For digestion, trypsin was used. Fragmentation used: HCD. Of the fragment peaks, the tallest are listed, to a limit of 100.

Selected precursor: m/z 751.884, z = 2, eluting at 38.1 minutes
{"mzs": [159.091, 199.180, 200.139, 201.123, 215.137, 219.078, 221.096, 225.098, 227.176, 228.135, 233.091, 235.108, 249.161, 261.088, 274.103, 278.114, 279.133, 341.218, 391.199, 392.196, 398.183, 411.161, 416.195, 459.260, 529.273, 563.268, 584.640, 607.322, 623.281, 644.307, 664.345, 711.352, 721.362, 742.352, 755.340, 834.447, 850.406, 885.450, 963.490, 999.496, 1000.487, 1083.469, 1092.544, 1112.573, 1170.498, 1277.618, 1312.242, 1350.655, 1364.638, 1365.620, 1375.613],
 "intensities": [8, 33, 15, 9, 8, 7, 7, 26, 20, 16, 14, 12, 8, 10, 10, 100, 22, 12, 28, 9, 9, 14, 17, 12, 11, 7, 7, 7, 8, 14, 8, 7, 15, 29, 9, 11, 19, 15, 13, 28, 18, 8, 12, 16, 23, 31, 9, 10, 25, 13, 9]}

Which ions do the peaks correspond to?
279.133 -> y2, 416.195 -> y3, 529.273 -> y4, 644.307 -> y5, 885.450 -> y7, 999.496 -> y8, 1112.573 -> y9, 278.114 -> b2, 391.199 -> b3, 398.183 -> y3-H2O, 755.340 -> y6-NH3, 261.088 -> b2-NH3, 341.218 -> int NLL

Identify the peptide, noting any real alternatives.
  YNLLNLQDIHPY - confident

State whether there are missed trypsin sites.
There are none.

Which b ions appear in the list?
b2 and b3.

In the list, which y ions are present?
y2, y3, y4, y5, y7, y8 and y9.